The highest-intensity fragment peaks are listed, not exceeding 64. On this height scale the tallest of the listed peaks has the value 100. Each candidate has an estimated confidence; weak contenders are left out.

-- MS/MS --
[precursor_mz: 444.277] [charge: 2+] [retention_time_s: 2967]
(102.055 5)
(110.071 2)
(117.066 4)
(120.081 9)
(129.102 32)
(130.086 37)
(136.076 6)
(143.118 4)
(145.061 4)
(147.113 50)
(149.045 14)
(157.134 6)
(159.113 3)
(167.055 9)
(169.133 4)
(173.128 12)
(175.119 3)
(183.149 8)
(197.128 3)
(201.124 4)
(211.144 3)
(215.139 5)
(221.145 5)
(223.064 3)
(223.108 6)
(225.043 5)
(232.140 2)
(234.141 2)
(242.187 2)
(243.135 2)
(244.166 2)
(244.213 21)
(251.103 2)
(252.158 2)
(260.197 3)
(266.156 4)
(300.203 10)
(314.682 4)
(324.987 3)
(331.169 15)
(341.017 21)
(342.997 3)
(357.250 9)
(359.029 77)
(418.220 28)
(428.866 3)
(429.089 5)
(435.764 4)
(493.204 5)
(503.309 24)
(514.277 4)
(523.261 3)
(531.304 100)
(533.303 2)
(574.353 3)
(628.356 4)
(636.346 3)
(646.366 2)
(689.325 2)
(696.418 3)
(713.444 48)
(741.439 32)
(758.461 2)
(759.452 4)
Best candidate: RFNLPIK
Reliability: 95%
Modified residues: none | Calculated mass: 886.5389 Da | Bond coverage: 4 of 6 | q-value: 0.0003 | Order not fixed by the main ion series: R1-N3
What each peak is: 120.08 F immonium, 129.10 y1-H2O, 130.09 y1-NH3, 147.11 y1, 183.15 int(LP-CO), 211.14 int(LP), 242.19 y2-H2O, 260.20 y2, 266.16 b4 2+, 314.68 b5 2+, 357.25 y3, 418.22 b3, 435.76 parent-NH3 2+, 503.31 a4, 514.28 b4-NH3, 531.30 b4, 628.36 b5, 713.44 a6, 741.44 b6

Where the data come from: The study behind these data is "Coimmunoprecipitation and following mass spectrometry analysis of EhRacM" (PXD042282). The sample analysed here came from Entamoeba histolytica HM-1:IMSS. Recorded for this sample: strain: HM-1:IMSS; material: trophozoites; genotype: empty vector (pEhEx-HA mock); treatment: DSP crosslinking; medium: BIS medium; extract: anti-HA co-immunoprecipitation eluate. The protease used was trypsin. The mass spectrometer was Orbitrap Fusion Lumos.